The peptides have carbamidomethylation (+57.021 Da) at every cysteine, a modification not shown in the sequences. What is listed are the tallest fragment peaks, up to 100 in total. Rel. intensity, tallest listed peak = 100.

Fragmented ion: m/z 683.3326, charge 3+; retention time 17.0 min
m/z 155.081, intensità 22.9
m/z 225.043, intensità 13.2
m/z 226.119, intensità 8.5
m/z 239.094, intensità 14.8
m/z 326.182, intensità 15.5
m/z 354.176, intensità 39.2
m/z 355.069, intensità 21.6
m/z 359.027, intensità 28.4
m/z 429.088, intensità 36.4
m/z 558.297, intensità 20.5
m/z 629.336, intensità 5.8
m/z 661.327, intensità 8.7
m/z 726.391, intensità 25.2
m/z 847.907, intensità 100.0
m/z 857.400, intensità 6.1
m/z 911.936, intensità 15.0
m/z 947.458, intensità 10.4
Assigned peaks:
m/z 558.30: y6
m/z 629.34: y7
m/z 726.39: y8
m/z 847.91: y19++
m/z 911.94: y21++
m/z 947.46: y22++
m/z 155.08: b2
m/z 226.12: b3
m/z 354.18: b5
m/z 326.18: a5
Proposed sequence: GPAGAPGDKGESGPSGPAGPTGAR [very likely, 90%]
Modifications: none
Molecular formula: C84H134N28O32
Mass error: +2.0 ppm
Matched intensity: 67%
Backbone bonds with an ion: 6 of 23
Observed mass: 2046.976 Da
Order not shown by the fragments: G1-P2, G4-A5, P6-G16, G19-R24

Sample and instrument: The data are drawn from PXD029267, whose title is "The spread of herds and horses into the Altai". Peptides were generated by digestion with trypsin. These spectra were measured on Q Exactive HF.